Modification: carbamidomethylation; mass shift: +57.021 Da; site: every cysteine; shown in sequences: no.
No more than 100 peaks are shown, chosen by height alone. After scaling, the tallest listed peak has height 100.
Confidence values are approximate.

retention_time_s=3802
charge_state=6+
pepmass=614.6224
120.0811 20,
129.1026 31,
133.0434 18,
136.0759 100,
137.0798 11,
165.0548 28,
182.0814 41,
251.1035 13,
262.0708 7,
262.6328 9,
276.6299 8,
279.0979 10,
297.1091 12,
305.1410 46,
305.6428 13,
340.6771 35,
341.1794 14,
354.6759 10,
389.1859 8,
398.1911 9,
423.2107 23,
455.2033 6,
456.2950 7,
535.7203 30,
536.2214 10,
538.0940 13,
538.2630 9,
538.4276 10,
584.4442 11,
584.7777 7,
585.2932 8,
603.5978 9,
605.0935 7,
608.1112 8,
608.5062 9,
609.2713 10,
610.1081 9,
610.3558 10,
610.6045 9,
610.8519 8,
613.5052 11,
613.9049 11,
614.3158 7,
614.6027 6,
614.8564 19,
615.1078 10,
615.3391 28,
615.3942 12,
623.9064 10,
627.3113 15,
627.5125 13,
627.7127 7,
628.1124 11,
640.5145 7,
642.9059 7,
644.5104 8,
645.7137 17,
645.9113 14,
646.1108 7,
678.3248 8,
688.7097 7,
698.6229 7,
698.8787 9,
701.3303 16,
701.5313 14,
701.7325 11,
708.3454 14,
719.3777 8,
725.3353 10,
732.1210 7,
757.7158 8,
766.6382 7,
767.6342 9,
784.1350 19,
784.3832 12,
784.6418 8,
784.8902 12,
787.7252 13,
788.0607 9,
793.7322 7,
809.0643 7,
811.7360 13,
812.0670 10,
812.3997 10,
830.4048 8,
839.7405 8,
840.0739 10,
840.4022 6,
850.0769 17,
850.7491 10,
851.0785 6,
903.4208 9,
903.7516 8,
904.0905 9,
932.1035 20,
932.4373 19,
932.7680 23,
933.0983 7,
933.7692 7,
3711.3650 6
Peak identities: 120.0811 [imm(F)], 133.0434 [imm(C(cam))], 136.0759 [imm(Y)], 137.0798 [imm(Y) iso1], 182.0814 [y1], 276.6299 [b4 2+], 279.0979 [y2-H2O], 297.1091 [y2], 305.1410 [b5 2+], 305.6428 [b5 2+ iso1], 354.6759 [b6 2+], 389.1859 [b7-H2O 2+], 398.1911 [b7 2+], 423.2107 [b3], 535.7203 [b9 2+], 536.2214 [b9 2+ iso1], 609.2713 [b5], 708.3454 [b6]
Putative peptide: (+42.01)-SRHEGVSCDACLKGNFRGRRYKCLICYDY
Estimated probability: 0.90
Modified residues: acetylation on the N-terminus
Chemical formula: C155H240N50O47S4
Theoretical neutral mass: 3681.6810 Da
Precursor mass error: +2.6 ppm
Share of listed intensity explained: 30%
Bonds covered: 8 of 28
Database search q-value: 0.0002
Measured neutral mass: 3681.691 Da
Stretches of unproven order: S1-H3, C8-D9, A10-Y27

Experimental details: The proteins underwent Asp-N digestion. Precursors were fragmented using HCD; instrument: Orbitrap Exploris 480.